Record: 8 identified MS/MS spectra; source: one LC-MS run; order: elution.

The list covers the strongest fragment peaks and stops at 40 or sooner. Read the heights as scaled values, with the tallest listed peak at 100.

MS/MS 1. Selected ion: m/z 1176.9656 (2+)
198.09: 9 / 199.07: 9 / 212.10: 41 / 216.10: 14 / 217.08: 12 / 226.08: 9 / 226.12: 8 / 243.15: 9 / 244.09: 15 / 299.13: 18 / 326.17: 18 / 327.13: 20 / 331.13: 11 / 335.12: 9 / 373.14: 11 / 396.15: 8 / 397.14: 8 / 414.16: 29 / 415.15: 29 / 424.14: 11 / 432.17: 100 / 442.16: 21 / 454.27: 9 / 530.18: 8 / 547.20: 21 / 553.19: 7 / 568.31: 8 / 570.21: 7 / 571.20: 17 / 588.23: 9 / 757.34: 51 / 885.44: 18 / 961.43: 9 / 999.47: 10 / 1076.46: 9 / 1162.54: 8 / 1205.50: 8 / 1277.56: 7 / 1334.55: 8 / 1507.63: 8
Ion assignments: {"335.12": "y3", "432.17": "y4", "547.20": "y5", "757.34": "y7", "885.44": "y8", "999.47": "y9", "1162.54": "y10", "1277.56": "y11", "1507.63": "y13", "216.10": "b3", "588.23": "b6", "414.16": "y4-H2O", "415.15": "y4-NH3", "530.18": "y5-NH3", "198.09": "b3-H2O", "327.13": "b4-H2O", "442.16": "b5-NH3", "570.21": "b6-H2O", "571.20": "b6-NH3", "199.07": "internal-SE-H2O", "212.10": "internal-PN", "217.08": "internal-SE", "226.08": "internal-EN-H2O", "243.15": "internal-NK", "244.09": "internal-EN", "299.13": "internal-PNS", "326.17": "internal-PLD", "331.13": "internal-SEN", "373.14": "internal-ENE", "454.27": "internal-KPLD"}
Possible identities:
1) GASENEEEDDDYNKPLDPNSD - 99%

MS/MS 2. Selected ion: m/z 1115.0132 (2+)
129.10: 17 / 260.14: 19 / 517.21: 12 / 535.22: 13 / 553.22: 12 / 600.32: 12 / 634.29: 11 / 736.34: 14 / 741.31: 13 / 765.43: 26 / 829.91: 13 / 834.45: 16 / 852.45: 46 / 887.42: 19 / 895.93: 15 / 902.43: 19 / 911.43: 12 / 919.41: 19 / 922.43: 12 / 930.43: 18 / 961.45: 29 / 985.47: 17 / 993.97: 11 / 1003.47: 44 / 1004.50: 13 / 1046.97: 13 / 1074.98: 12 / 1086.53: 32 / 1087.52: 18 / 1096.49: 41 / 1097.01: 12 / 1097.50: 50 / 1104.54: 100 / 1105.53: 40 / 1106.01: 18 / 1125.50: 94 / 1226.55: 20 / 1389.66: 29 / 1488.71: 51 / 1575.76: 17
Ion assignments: {"553.22": "y5", "741.31": "y7", "1125.50": "y11", "1226.55": "y12", "260.14": "b2", "600.32": "b6", "902.43": "b9", "1003.47": "b10", "1104.54": "b11", "1389.66": "b14", "1488.71": "b15", "1575.76": "b16", "895.93": "b18 2+", "961.45": "b19 2+", "535.22": "y5-H2O", "985.47": "b10-H2O", "1086.53": "b11-H2O", "1087.52": "b11-NH3", "736.34": "b15-NH3 2+", "829.91": "b17-H2O 2+", "887.42": "b18-NH3 2+", "1046.97": "b21-NH3 2+", "1106.01": "precursor-H2O 2+"}
Possible identities:
1) MKPTAASNTTTPGMVSTNMTST - 99%

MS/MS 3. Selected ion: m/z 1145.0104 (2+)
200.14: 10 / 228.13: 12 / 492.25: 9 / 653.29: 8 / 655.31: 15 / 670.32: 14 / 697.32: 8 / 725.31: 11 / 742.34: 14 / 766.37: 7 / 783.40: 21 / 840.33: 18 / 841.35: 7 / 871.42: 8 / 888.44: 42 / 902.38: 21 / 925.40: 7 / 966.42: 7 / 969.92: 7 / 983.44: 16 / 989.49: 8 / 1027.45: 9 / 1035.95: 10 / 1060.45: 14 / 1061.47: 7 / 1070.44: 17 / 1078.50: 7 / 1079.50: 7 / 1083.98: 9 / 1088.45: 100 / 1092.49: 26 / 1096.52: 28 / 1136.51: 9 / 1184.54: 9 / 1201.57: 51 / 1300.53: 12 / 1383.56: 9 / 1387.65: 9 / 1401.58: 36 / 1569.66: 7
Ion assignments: {"888.44": "y9", "989.49": "y10", "1201.57": "y12", "1387.65": "y13", "492.25": "b4", "655.31": "b5", "742.34": "b6", "902.38": "b7", "1088.45": "b8", "1300.53": "b10", "1401.58": "b11", "1569.66": "b13", "1035.95": "b18 2+", "1092.49": "b19 2+", "871.42": "y9-NH3", "1184.54": "y12-NH3", "1070.44": "b8-H2O", "1383.56": "b11-H2O", "969.92": "b17-H2O 2+", "1083.98": "b19-NH3 2+", "1060.45": "a8", "200.14": "internal-NI-CO", "228.13": "internal-NI"}
Possible identities:
1) TFDKYSC[Carbamidomethyl]WPDTPANTTANIS - 99%

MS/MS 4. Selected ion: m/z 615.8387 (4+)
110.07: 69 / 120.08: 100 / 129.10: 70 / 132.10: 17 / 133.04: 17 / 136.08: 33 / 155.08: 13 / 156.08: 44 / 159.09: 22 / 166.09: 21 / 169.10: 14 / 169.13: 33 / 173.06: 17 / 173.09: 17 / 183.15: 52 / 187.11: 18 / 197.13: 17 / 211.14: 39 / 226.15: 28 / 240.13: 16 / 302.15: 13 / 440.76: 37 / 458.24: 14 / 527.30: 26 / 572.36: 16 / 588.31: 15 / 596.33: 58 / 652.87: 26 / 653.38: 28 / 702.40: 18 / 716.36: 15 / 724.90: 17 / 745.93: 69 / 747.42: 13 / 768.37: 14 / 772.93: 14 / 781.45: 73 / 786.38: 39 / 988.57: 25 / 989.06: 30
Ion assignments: {"132.10": "y1", "440.76": "y8 2+", "596.33": "y11 2+", "652.87": "y12 2+", "702.40": "y13 2+", "745.93": "y14 2+", "781.45": "y15 2+", "988.57": "y19 2+", "173.06": "b2", "786.38": "b8", "772.93": "y15-NH3 2+", "768.37": "b8-H2O", "724.90": "b15-NH3 2+", "155.08": "internal-PG", "169.10": "internal-AP", "169.13": "internal-PV-CO", "183.15": "internal-IP-CO", "187.11": "internal-SV", "197.13": "internal-PV", "211.14": "internal-IP", "226.15": "internal-PK", "302.15": "internal-PGF", "527.30": "internal-VDRR", "120.08": "imm F", "653.38": "y12 2+ M+1"}
Possible identities:
1) DGSPKPGFLASVIPVDRRPGAPNL - 90%

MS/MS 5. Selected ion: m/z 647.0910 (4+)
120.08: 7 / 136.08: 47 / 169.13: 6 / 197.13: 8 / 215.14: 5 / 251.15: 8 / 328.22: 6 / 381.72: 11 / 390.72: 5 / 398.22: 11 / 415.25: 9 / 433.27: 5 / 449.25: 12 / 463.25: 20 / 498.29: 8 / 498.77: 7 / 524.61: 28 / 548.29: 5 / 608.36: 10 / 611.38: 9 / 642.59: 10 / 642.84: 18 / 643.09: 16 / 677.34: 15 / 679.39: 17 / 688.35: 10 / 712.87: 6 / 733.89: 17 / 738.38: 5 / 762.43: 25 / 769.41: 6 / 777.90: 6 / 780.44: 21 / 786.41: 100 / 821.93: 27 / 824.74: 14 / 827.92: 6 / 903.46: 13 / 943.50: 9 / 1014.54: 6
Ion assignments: {"688.35": "y12 2+", "786.41": "y14 2+", "524.61": "y14 3+", "821.93": "y15 2+", "548.29": "y15 3+", "903.46": "y16 2+", "251.15": "b2", "398.22": "b3", "608.36": "b5", "679.39": "b6", "780.44": "b7", "390.72": "b7 2+", "943.50": "b8", "1014.54": "b9", "777.90": "y14-NH3 2+", "762.43": "b7-H2O", "381.72": "b7-H2O 2+", "463.25": "b8-H2O 2+", "498.77": "b9-H2O 2+", "642.59": "precursor-H2O 4+", "642.84": "precursor-NH3 4+", "169.13": "internal-PV-CO", "197.13": "internal-PV", "120.08": "imm F", "136.08": "imm Y", "643.09": "precursor-NH3 4+ M+1"}
Possible identities:
1) IHFPLATYAPVISAEKAYHEQLS - 90%

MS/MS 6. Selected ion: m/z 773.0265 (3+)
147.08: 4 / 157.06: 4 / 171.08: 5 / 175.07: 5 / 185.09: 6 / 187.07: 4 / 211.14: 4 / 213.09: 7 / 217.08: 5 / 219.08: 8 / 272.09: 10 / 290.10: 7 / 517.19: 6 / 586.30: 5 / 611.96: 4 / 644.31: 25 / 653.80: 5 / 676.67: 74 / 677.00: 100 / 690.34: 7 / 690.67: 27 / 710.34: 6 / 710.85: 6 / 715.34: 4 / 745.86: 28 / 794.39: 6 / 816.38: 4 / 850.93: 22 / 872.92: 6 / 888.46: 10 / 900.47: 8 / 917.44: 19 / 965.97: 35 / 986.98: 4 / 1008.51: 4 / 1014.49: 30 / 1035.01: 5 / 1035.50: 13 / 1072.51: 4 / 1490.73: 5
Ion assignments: {"888.46": "y8", "917.44": "y16 2+", "965.97": "y17 2+", "1014.49": "y18 2+", "676.67": "y18 3+", "175.07": "b2", "290.10": "b3", "157.06": "b2-H2O", "272.09": "b3-H2O", "147.08": "a2", "677.00": "y18 3+ M+1"}
Possible identities:
1) SSDPPPAFSVFC[Carbamidomethyl]HPPRGFDIS - 90%

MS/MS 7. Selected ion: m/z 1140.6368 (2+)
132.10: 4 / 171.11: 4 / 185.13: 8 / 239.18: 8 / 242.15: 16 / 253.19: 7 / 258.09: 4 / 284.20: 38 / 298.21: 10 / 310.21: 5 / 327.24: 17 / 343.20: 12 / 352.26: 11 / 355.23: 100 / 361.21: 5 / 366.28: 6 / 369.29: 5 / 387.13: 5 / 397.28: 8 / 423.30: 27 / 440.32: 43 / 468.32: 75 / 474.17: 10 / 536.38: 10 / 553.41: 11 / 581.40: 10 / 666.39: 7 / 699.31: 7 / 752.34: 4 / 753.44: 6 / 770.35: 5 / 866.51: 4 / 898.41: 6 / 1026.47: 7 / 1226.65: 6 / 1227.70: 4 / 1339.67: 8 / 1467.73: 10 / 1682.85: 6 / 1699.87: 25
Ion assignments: {"132.10": "y1", "361.21": "y3", "1699.87": "y15", "171.11": "b2", "284.20": "b3", "355.23": "b4", "468.32": "b5", "581.40": "b6", "343.20": "y3-H2O", "1682.85": "y15-NH3", "327.24": "a4", "440.32": "a5", "553.41": "a6", "185.13": "internal-IA", "242.15": "internal-QL", "258.09": "internal-PC[Carbamidomethyl]", "298.21": "internal-LIA", "387.13": "internal-PC[Carbamidomethyl]E", "474.17": "internal-PC[Carbamidomethyl]ES", "666.39": "internal-PKAQQL", "699.31": "internal-PC[Carbamidomethyl]ESPK"}
Possible identities:
1) GLIALLPC[Carbamidomethyl]ESPKAQQLSLQTL - 90%

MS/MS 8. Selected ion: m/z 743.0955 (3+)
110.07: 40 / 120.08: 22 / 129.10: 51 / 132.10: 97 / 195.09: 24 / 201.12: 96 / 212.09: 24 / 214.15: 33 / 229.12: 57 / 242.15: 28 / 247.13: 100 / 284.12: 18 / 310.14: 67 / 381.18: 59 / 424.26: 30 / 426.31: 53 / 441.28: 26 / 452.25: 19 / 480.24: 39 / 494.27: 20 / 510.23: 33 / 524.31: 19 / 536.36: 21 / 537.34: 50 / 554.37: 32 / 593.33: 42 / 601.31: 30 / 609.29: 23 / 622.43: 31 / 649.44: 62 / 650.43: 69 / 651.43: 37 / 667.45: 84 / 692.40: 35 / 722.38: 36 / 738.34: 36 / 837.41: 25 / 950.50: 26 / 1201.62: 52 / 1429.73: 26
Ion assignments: {"132.10": "y1", "247.13": "y2", "242.15": "b2", "441.28": "b4", "554.37": "b5", "667.45": "b6", "524.31": "b10 2+", "229.12": "y2-H2O", "950.50": "y9-H2O", "424.26": "b4-NH3", "536.36": "b5-H2O", "537.34": "b5-NH3", "649.44": "b6-H2O", "650.43": "b6-NH3", "214.15": "a2", "195.09": "internal-GH", "201.12": "internal-SL", "284.12": "internal-PDA", "310.14": "internal-PPD", "381.18": "internal-PPDA", "426.31": "internal-LKAL", "593.33": "internal-PPDAVL", "110.07": "imm H"}
Possible identities:
1) QLKALLPPDAVLVGHSLDLDL - 90%

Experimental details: Conditions of this sample: run type: standard. Fragmented by HCD. Source: synthetic peptides.